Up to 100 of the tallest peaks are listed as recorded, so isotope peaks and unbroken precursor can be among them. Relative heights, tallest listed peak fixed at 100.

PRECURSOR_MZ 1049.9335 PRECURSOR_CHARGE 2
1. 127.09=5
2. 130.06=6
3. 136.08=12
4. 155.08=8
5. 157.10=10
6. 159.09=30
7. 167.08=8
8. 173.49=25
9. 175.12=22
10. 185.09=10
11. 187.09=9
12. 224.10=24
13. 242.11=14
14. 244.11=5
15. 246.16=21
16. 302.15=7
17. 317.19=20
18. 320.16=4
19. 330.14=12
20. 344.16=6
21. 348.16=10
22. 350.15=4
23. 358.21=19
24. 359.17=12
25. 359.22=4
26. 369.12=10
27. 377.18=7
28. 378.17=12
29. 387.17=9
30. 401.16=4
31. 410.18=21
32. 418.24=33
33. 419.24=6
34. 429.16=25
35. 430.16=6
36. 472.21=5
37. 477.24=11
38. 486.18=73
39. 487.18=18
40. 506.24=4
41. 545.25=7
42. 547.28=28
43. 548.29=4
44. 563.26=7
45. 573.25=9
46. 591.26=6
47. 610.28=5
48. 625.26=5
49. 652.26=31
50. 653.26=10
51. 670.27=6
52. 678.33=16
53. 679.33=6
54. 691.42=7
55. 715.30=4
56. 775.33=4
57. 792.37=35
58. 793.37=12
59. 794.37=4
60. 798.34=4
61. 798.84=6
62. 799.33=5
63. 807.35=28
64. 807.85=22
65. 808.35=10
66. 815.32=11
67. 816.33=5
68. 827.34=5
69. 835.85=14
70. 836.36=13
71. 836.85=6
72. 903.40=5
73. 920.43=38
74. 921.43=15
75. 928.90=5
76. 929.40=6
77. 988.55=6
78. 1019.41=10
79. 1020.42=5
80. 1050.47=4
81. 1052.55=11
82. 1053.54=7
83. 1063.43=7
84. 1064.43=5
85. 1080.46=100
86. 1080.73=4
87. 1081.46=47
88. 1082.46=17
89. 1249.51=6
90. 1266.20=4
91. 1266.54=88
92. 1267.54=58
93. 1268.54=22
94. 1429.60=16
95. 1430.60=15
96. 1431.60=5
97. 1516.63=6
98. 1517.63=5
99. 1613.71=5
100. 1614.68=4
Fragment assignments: y1 = 175.12, y2 = 246.16, y3 = 317.19, y4 = 418.24, y5 = 547.28, y6 = 678.33, y7 = 792.37, y8 = 920.43, y9 = 1080.46, y10 = 1266.54, y11 = 1429.60, y11++ = 715.30, y12 = 1516.63, y13++ = 807.35, y14++ = 835.85, y15++ = 928.90, b3 = 429.16, b4 = 486.18, b6 = 670.27, b8 = 1019.41, y7-NH3 = 775.33, y8-NH3 = 903.40, y9-NH3 = 1063.43, y10-NH3 = 1249.51, y10-NH3++ = 625.26, y13-H2O++ = 798.34, y13-NH3++ = 798.84, y14-NH3++ = 827.34, b6-H2O = 652.26, b7-H2O = 815.32, a3 = 401.16, int. GP-CO = 127.09, int. GP = 155.08, int. PS-CO = 157.10, int. PS-H2O = 167.08, int. PS = 185.09, int. GPS-H2O = 224.10, int. GPS = 242.11, int. WG = 244.11, int. PSY-H2O = 330.14, int. PSY = 348.16, int. YW = 350.15, Imm-Y = 136.08, Imm-W = 159.09, y4 isotope = 419.24, b3 isotope = 430.16, b4 isotope = 487.18, y5 isotope = 548.29, b6-H2O isotope = 653.26, y6 isotope = 679.33, y7 isotope = 793.37, y7 2nd isotope = 794.37, y13-NH3++ isotope = 799.33, y13++ isotope = 807.85, y13++ 2nd isotope = 808.35, y14++ isotope = 836.36, y8 isotope = 921.43, y15++ isotope = 929.40, b8 isotope = 1020.42, y9-NH3 isotope = 1064.43, y9 isotope = 1081.46, y9 2nd isotope = 1082.46, y10 isotope = 1267.54, y10 2nd isotope = 1268.54, y11 isotope = 1430.60, y11 2nd isotope = 1431.60, y12 isotope = 1517.63
Suggested sequence: C[Pyro-carbamidomethyl]VWGPSYWC[Carbamidomethyl]QNMETAAR, probability 75%

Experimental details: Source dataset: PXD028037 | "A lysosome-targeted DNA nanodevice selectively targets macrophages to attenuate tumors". Material from Mus musculus was analysed. Cleaved with trypsin. Spectra from Orbitrap Fusion Lumos, fragmentation method HCD.